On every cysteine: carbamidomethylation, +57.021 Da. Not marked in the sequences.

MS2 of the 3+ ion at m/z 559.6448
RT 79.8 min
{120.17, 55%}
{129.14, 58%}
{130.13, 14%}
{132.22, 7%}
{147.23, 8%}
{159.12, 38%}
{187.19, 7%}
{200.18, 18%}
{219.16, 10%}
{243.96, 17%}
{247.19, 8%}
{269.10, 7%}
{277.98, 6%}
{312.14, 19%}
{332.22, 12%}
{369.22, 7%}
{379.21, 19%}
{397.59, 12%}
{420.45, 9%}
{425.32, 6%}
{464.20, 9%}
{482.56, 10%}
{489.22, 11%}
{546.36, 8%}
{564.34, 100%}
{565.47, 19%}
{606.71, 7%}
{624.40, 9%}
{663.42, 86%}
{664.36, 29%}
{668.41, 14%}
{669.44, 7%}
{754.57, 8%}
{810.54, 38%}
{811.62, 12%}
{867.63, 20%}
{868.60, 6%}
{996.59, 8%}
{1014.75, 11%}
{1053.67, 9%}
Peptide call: AKPTLLGWFVGQTMK (0.99)
Molecular formula: C79H125N19O19S
Intensity explained: 79%
Precursor neutral mass: 1675.913 Da
Order taken from the database: A1-K2, P3-L6, G11-Q12
Fragment assignments:
147.23 → y1+ +K
277.98 → y2+ +M
379.21 → y3+ +T
564.34 → y5+ +GQ
663.42 → y6+ +V
810.54 → y7+ +F
996.59 → y8+ +W
1053.67 → y9+ +G
200.18 → b2+ +AK
624.40 → b6+
867.63 → b8+ +GW
1014.75 → b9+ +F
129.14 → y1-H2O+
489.22 → y4-H2O+
546.36 → y5-H2O+
425.32 → b8-H2O++
269.10 → a3+
332.22 → y6++ or b7-H2O++
120.17 → imm(F)
159.12 → imm(W)
565.47 → y5+ isotope
664.36 → y6+ isotope
811.62 → y7+ isotope
868.60 → b8+ isotope

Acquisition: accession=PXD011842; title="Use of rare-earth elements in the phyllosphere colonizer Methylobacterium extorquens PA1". Source organism: Methylorubrum extorquens PA1. The proteins were cleaved with trypsin. Recorded with HCD fragmentation (instrument: Orbitrap Fusion). MS2 resolution: low (0.5 m/z tolerance).